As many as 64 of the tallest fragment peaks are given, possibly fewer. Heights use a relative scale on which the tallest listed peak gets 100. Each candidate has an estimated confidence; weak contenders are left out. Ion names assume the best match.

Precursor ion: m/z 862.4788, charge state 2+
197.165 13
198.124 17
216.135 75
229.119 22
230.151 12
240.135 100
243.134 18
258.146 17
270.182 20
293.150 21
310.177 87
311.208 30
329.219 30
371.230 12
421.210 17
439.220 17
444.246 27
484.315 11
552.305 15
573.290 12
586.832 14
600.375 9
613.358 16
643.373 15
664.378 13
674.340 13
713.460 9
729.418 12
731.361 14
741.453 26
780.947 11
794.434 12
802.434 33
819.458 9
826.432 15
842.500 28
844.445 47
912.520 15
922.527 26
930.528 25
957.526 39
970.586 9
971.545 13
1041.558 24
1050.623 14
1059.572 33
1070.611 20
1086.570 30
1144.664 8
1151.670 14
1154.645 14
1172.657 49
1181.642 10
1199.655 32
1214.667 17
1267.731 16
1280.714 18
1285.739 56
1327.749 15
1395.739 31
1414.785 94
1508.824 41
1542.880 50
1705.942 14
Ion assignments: y2 310.177 | y3 439.220 | y4 552.305 | y6 794.434 | y7 922.527 | y8 1050.623 | y9 1151.670 | y10 1280.714 | y11 1395.739 | y12 1508.824 | b2 216.135 | b3 329.219 | b4 444.246 | b5 573.290 | b6 674.340 | b7 802.434 | b8 930.528 | b9 1059.572 | b10 1172.657 | b10²⁺ 586.832 | b11 1285.739 | b11²⁺ 643.373 | b12 1414.785 | b13 1542.880 | y2-NH3 293.150 | y3-H2O 421.210 | b2-H2O 198.124 | b3-H2O 311.208 | b8-H2O 912.520 | b9-H2O 1041.558 | b10-H2O 1154.645 | b11-H2O 1267.731 | a10 1144.664 | int. LD 229.119 | int. TK 230.151 | int. KE-H2O 240.135 | int. EI 243.134 | int. KE 258.146 | int. KEI 371.230 | int. KEIL 484.315
Possible peptides:
#1 SKLDETKKEILEKY 99%
Modified residues: none; Chemical formula: C77H130N18O26; Calculated mass: 1722.9404 Da; Matched intensity: 72%; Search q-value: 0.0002; Protein: Very-long-chain 3-oxooacyl-coA reductase let-767 (let-767, Q09517); Taxon: Caenorhabditis elegans; Measured neutral mass: 1722.943 Da

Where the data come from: Material from Caenorhabditis elegans was analysed. Sample details: strain: syp-4::ha(ie29); gfp::cosa-1(meIs8); genotype: HA-tagged SYP-4, GFP-tagged COSA-1; material: meiotic nuclei from germline; time: young adult (48 hours after L1); medium: peptone-enriched nematode growth medium with E. coli OP50; treatment: bait: anti-HA antibody (SYP-4::HA); extract: anti-HA immunoprecipitation, in-gel digestion. Peptides were produced with chymotrypsin as the protease.